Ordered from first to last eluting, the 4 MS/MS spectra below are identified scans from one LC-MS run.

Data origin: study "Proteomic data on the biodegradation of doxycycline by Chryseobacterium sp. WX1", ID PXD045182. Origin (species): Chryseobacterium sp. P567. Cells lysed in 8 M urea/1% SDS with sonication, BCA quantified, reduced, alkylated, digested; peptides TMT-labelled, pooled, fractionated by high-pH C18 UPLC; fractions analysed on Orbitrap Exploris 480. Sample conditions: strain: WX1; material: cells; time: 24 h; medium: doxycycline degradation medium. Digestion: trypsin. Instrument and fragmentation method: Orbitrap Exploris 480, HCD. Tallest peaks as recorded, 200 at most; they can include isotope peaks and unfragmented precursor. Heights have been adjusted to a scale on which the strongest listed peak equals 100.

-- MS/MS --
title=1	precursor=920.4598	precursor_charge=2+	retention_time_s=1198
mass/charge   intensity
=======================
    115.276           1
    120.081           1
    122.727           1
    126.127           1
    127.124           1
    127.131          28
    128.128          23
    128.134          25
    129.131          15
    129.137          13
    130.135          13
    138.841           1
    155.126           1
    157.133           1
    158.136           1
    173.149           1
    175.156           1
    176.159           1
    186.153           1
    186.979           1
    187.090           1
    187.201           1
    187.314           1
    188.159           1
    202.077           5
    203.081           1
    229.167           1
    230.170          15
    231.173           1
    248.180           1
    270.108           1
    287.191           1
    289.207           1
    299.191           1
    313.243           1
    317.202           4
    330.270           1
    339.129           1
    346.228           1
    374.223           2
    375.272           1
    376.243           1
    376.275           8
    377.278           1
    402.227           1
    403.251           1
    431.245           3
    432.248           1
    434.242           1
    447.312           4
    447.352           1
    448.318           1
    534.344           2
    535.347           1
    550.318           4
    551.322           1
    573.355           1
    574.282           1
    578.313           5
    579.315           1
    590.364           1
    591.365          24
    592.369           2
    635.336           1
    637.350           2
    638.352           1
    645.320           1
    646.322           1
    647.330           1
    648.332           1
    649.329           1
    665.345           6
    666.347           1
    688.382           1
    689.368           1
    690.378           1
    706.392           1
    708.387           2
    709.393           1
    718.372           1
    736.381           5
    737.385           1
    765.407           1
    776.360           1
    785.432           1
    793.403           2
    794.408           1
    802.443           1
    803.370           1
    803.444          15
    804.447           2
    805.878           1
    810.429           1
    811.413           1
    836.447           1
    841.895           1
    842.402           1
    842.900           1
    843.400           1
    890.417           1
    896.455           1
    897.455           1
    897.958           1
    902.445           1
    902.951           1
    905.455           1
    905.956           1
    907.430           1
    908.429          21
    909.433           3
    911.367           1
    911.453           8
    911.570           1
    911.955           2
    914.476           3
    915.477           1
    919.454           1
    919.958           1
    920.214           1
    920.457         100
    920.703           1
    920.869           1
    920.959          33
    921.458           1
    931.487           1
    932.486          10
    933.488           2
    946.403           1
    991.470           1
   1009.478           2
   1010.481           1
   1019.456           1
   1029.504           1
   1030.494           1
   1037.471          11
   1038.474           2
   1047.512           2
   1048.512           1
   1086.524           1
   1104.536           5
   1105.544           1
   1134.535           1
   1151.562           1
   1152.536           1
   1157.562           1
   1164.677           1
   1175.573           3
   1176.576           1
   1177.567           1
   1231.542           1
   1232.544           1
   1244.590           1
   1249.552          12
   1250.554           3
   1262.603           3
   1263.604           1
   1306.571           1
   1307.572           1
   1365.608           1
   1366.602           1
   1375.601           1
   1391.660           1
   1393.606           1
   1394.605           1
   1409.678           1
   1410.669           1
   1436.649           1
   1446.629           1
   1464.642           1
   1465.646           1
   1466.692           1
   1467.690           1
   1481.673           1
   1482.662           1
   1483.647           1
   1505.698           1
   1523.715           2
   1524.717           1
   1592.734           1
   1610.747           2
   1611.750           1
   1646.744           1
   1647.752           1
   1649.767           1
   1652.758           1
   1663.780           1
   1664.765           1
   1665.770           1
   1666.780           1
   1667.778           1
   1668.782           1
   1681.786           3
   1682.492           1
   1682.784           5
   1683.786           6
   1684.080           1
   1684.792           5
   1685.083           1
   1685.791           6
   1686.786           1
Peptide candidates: {"(+229.16)-SGGFSAGDEPDGSAK(+229.16)": "secure"}
Matched intensity: 87% | Bonds covered: 14 of 14 | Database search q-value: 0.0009
Marked peaks: 120.081 -> immonium F, 126.127 -> tag reporter, 127.124 -> tag reporter, 127.131 -> tag reporter, 128.128 -> tag reporter, 128.134 -> tag reporter, 129.131 -> tag reporter, 129.137 -> tag reporter, 130.135 -> tag reporter, 230.170 -> whole tag, 231.173 -> whole tag 13C, 270.108 -> int(PDG), 289.207 -> a1, 317.202 -> b1, 346.228 -> a2, 374.223 -> b2, 376.275 -> y1, 377.278 -> y1 13C, 403.251 -> a3, 431.245 -> b3, 432.248 -> b3 13C, 447.312 -> y2, 448.318 -> y2 13C, 534.344 -> y3, 535.347 -> y3 13C, 550.318 -> a4, 551.322 -> a4 13C, 573.355 -> y4-H2O, 578.313 -> b4, 579.315 -> b4 13C, 591.365 -> y4, 592.369 -> y4 13C, 637.350 -> a5, 638.352 -> a5 13C, 647.330 -> b5-H2O, 648.332 -> b5-H2O 13C, 665.345 -> b5, 666.347 -> b5 13C, 688.382 -> y5-H2O, 689.368 -> y5-NH3, 706.392 -> y5, 708.387 -> a6, 709.393 -> a6 13C, 718.372 -> b6-H2O, 736.381 -> b6, 737.385 -> b6 13C, 765.407 -> a7, 785.432 -> y6-H2O, 793.403 -> b7, 794.408 -> b7 13C, 803.444 -> y6, 804.447 -> y6 13C, 890.417 -> b8-H2O, 908.429 -> b8, 909.433 -> b8 13C, 911.453 -> precursor-H2O(2+), 911.955 -> precursor-H2O(2+) 13C, 914.476 -> y7-H2O, 915.477 -> y7-H2O 13C, 920.457 -> precursor(2+), 920.959 -> precursor(2+) 13C, 921.458 -> precursor(2+) 13C2, 932.486 -> y7, 933.488 -> y7 13C, 1009.478 -> a9, 1010.481 -> a9 13C, 1019.456 -> b9-H2O, 1029.504 -> y8-H2O, 1030.494 -> y8-NH3, 1037.471 -> b9, 1038.474 -> b9 13C, 1047.512 -> y8, 1048.512 -> y8 13C, 1086.524 -> y9-H2O, 1104.536 -> y9, 1105.544 -> y9 13C, 1134.535 -> b10, 1157.562 -> y10-H2O, 1175.573 -> y10, 1176.576 -> y10 13C, 1231.542 -> b11-H2O, 1232.544 -> b11-H2O 13C, 1244.590 -> y11-H2O, 1249.552 -> b11, 1250.554 -> b11 13C, 1262.603 -> y11, 1263.604 -> y11 13C, 1306.571 -> b12, 1307.572 -> b12 13C, 1365.608 -> a13, 1366.602 -> a13 13C, 1375.601 -> b13-H2O, 1391.660 -> y12-H2O, 1393.606 -> b13, 1394.605 -> b13 13C, 1409.678 -> y12, 1436.649 -> a14, 1446.629 -> b14-H2O, 1464.642 -> b14, 1465.646 -> b14 13C, 1466.692 -> y13, 1467.690 -> y13 13C, 1505.698 -> y14-H2O, 1523.715 -> y14, 1524.717 -> y14 13C

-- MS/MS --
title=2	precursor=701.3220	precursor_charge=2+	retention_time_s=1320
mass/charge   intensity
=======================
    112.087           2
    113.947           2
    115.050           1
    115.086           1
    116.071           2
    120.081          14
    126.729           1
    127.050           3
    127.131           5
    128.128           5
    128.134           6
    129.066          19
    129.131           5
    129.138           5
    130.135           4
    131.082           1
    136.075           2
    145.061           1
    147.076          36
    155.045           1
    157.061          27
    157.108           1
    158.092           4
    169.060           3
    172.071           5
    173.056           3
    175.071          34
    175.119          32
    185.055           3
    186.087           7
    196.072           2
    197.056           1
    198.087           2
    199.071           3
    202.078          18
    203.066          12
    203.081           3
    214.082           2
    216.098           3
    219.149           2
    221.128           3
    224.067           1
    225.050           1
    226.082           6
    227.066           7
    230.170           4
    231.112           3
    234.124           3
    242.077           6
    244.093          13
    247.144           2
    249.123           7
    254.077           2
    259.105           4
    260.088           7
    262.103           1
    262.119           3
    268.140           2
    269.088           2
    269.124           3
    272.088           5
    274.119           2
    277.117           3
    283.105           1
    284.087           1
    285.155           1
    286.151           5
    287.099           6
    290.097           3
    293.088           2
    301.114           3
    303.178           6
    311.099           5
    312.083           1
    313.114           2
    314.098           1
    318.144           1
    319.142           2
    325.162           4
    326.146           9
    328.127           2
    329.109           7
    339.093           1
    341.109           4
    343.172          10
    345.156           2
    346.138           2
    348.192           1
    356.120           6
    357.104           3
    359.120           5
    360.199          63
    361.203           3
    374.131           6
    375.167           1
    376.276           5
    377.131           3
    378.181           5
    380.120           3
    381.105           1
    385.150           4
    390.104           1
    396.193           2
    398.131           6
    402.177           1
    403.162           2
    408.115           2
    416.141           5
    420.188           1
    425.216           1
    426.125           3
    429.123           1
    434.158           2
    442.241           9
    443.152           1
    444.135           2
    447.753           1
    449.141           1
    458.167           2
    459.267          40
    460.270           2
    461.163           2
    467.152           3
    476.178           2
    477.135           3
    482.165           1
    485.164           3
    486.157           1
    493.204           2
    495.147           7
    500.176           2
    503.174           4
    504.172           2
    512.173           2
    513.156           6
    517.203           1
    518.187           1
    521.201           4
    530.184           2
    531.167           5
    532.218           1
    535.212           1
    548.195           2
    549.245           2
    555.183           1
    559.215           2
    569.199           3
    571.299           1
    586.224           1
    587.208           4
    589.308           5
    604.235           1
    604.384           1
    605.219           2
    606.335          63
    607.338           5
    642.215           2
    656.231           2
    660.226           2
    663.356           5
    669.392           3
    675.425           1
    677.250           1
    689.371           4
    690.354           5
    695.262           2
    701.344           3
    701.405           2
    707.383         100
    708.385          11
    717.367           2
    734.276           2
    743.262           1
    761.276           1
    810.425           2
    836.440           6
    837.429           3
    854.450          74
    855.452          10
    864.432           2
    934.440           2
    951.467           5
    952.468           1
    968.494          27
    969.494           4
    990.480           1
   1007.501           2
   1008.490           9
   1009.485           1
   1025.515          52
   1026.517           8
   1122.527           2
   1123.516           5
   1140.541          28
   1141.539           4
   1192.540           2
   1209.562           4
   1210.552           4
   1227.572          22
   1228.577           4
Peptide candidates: {"SSSDGNFTFVGQR": "secure"}
Matched intensity: 75% | Bonds covered: 11 of 12 | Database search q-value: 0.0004 | Protein match: T9SS type A sorting domain-containing protein (EU348_13510, A0A411DP44) | Position in protein: 552-564
Marked peaks: 112.087 -> immonium R-NH3, 120.081 -> immonium F, 127.131 -> tag reporter, 128.128 -> tag reporter, 128.134 -> tag reporter, 129.131 -> tag reporter, 129.138 -> tag reporter, 130.135 -> tag reporter, 145.061 -> int(DG-CO), 147.076 -> a2, 157.061 -> b2-H2O, 157.108 -> y1-H2O, 158.092 -> y1-NH3, 172.071 -> int(GN), 173.056 -> int(DG), 175.071 -> b2, 175.119 -> y1, 185.055 -> int(SD-H2O), 186.087 -> int(GQ), 203.066 -> int(SD), 219.149 -> int(FV-CO), 221.128 -> int(FT-CO), 231.112 -> int(FT-H2O), 234.124 -> int(NF-CO), 242.077 -> int(SDG-H2O), 244.093 -> b3-H2O, 247.144 -> int(FV), 249.123 -> int(FT), 260.088 -> int(SDG), 262.103 -> b3, 262.119 -> int(NF), 272.088 -> int(SSD-H2O), 285.155 -> int(VGQ), 286.151 -> y2-NH3, 287.099 -> int(DGN), 290.097 -> int(SSD), 303.178 -> y2, 319.142 -> int(GNF), 343.172 -> y3-NH3, 348.192 -> int(TFV), 359.120 -> b4-H2O, 360.199 -> y3, 361.203 -> y3 13C, 374.131 -> int(SDGN), 377.131 -> b4, 378.181 -> int(FTF-H2O), 396.193 -> int(FTF), 416.141 -> b5-H2O, 420.188 -> int(GNFT), 442.241 -> y4-NH3, 459.267 -> y4, 460.270 -> y4 13C, 530.184 -> b6-H2O, 531.167 -> b6-NH3, 548.195 -> b6, 589.308 -> y5-NH3, 606.335 -> y5, 607.338 -> y5 13C, 677.250 -> b7-H2O, 689.371 -> y6-H2O, 690.354 -> y6-NH3, 695.262 -> b7, 707.383 -> y6, 708.385 -> y6 13C, 836.440 -> y7-H2O, 837.429 -> y7-NH3, 854.450 -> y7, 855.452 -> y7 13C, 951.467 -> y8-NH3, 952.468 -> y8-NH3 13C, 968.494 -> y8, 969.494 -> y8 13C, 1007.501 -> y9-H2O, 1008.490 -> y9-NH3, 1009.485 -> y9-NH3 13C, 1025.515 -> y9, 1026.517 -> y9 13C, 1122.527 -> y10-H2O, 1123.516 -> y10-NH3, 1140.541 -> y10, 1141.539 -> y10 13C, 1209.562 -> y11-H2O, 1210.552 -> y11-NH3, 1227.572 -> y11, 1228.577 -> y11 13C

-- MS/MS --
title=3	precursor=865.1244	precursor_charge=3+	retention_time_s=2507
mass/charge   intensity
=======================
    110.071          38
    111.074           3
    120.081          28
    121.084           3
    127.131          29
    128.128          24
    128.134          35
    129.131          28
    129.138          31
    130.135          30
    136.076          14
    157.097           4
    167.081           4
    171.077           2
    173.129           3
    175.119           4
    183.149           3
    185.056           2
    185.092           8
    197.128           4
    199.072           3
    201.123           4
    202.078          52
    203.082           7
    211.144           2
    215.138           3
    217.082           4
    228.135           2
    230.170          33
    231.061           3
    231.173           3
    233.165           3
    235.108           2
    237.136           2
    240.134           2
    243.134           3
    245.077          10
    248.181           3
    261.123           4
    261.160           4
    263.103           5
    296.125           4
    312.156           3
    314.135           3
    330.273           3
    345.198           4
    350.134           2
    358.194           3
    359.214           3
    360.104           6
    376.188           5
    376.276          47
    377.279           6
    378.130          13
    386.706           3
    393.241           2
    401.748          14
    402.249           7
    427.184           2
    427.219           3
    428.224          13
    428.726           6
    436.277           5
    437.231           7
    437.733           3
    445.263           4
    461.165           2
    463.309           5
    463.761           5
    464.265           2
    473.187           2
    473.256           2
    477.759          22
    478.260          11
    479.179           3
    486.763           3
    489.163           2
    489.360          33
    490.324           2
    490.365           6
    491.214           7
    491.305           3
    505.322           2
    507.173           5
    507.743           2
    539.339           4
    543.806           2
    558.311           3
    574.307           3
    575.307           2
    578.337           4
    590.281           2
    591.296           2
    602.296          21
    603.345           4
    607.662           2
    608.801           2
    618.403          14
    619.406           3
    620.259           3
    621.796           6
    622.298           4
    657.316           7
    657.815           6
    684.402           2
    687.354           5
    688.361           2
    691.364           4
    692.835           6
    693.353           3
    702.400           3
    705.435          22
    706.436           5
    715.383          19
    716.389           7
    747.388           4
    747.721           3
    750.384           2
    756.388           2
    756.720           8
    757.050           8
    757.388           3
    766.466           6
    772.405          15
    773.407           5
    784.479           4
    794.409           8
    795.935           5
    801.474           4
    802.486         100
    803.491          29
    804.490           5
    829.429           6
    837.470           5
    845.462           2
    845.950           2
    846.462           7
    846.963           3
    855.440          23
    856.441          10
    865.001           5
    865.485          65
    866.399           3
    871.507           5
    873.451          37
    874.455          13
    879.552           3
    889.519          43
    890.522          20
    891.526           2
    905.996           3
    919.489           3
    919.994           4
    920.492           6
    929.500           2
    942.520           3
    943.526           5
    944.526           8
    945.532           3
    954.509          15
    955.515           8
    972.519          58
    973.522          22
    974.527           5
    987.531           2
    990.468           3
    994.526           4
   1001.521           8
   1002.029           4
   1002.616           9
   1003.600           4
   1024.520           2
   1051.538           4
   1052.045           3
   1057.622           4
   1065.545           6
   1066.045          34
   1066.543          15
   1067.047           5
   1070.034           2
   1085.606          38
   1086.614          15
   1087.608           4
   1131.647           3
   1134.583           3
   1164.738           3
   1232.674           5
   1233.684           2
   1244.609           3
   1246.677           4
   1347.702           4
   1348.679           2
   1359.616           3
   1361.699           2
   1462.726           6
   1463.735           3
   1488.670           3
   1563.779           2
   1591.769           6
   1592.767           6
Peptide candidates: {"(+229.16)-ENEIGTVIFDDELSPSQ(+0.98)LK(+229.16)": "secure"}
Matched intensity: 63% | Bonds covered: 18 of 18 | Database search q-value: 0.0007 | Protein match: GTPase HflX (hflX, A0AAD0YY08) | Position in protein: 76-94
Marked peaks: 120.081 -> immonium F, 121.084 -> immonium F 13C, 127.131 -> tag reporter, 128.128 -> tag reporter, 128.134 -> tag reporter, 129.131 -> tag reporter, 129.138 -> tag reporter, 130.135 -> tag reporter, 157.097 -> int(SP-CO), 167.081 -> int(SP-H2O), 173.129 -> int(TV-CO), 185.092 -> int(SP), 199.072 -> int(SQ(+0.98)-H2O), 201.123 -> int(TV), 215.138 -> int(EI-CO), 217.082 -> int(SQ(+0.98)), 230.170 -> whole tag, 231.061 -> int(DD), 231.173 -> whole tag 13C, 233.165 -> int(IF-CO), 235.108 -> int(FD-CO), 243.134 -> int(EI), 245.077 -> int(DE), 261.160 -> int(IF), 263.103 -> int(FD), 296.125 -> int(PSQ(+0.98)-H2O), 314.135 -> int(PSQ(+0.98)), 359.214 -> b1, 360.104 -> int(DDE), 376.188 -> int(IFD), 376.276 -> y1, 377.279 -> y1 13C, 378.130 -> int(FDD), 401.748 -> y5(2+), 402.249 -> y5(2+) 13C, 427.219 -> int(ELSP), 445.263 -> y6(2+), 473.187 -> int(DDEL), 473.256 -> b2, 489.360 -> y2, 490.365 -> y2 13C, 491.214 -> int(IFDD), 507.173 -> int(FDDE), 574.307 -> a3, 575.307 -> a3 13C, 602.296 -> b3, 618.403 -> y3, 619.406 -> y3 13C, 705.435 -> y4, 706.436 -> y4 13C, 715.383 -> b4, 716.389 -> b4 13C, 772.405 -> b5, 773.407 -> b5 13C, 784.479 -> y5-H2O, 802.486 -> y5, 803.491 -> y5 13C, 804.490 -> y5 13C2, 845.462 -> a6, 855.440 -> b6-H2O, 856.441 -> b6-H2O 13C, 871.507 -> y6-H2O, 873.451 -> b6, 874.455 -> b6 13C, 889.519 -> y6, 890.522 -> y6 13C, 891.526 -> y6 13C2, 944.526 -> a7, 945.532 -> a7 13C, 954.509 -> b7-H2O, 955.515 -> b7-H2O 13C, 972.519 -> b7, 973.522 -> b7 13C, 974.527 -> b7 13C2, 987.531 -> y16-H2O(2+), 1085.606 -> b8, 1086.614 -> b8 13C, 1087.608 -> b8 13C2, 1131.647 -> y8, 1232.674 -> b9, 1233.684 -> b9 13C, 1246.677 -> y9, 1347.702 -> b10, 1361.699 -> y10, 1462.726 -> b11, 1463.735 -> b11 13C, 1563.779 -> a12, 1591.769 -> b12, 1592.767 -> b12 13C

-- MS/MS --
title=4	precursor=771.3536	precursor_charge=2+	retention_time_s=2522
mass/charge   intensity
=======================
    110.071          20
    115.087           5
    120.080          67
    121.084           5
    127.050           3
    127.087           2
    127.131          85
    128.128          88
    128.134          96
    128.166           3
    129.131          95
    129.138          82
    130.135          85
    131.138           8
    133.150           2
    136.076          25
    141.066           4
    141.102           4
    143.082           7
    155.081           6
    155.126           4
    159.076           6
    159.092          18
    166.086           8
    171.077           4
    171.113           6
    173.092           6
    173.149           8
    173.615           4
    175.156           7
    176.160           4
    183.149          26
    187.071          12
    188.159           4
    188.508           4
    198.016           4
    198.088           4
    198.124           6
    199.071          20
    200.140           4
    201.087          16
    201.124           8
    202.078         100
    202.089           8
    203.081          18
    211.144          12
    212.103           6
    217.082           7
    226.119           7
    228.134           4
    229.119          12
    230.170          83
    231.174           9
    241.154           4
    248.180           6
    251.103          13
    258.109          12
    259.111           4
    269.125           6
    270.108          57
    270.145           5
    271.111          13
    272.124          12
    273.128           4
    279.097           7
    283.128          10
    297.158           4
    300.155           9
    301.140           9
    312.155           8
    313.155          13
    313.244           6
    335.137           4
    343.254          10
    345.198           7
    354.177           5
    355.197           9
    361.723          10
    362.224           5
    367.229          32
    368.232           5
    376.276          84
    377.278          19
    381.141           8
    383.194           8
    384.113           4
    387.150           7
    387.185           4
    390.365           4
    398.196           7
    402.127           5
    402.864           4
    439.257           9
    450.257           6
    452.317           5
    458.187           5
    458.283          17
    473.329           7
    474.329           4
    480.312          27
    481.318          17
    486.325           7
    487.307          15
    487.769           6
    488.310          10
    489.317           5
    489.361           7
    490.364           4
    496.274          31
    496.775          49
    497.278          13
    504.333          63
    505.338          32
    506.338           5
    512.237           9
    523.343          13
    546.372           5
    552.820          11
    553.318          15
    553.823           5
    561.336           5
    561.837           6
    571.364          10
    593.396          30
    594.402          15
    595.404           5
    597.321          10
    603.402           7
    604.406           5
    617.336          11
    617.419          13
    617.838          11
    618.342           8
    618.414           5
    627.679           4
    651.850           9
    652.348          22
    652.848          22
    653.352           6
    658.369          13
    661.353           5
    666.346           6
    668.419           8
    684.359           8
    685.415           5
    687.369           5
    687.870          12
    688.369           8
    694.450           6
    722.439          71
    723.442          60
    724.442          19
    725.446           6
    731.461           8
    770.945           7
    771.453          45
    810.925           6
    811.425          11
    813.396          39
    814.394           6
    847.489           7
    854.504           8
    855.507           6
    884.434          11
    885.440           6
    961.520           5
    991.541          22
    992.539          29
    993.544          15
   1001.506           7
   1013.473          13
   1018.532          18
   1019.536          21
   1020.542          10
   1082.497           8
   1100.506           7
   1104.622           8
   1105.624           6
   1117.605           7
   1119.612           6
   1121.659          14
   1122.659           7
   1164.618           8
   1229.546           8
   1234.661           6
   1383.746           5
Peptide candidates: {"(+229.16)-GYFSEAESEFF": "probable"}
Matched intensity: 31% | Bonds covered: 9 of 10 | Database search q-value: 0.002
Marked peaks: 120.080 -> immonium F, 121.084 -> immonium F 13C, 127.131 -> tag reporter, 128.128 -> tag reporter, 128.134 -> tag reporter, 129.131 -> tag reporter, 129.138 -> tag reporter, 130.135 -> tag reporter, 131.138 -> tag reporter, 136.076 -> immonium Y, 166.086 -> y1, 230.170 -> whole tag, 231.174 -> whole tag 13C, 313.155 -> y2, 450.257 -> b2, 597.321 -> b3, 666.346 -> b4-H2O, 684.359 -> b4, 813.396 -> b5, 814.394 -> b5 13C, 884.434 -> b6, 885.440 -> b6 13C, 1013.473 -> b7, 1082.497 -> b8-H2O, 1100.506 -> b8, 1229.546 -> b9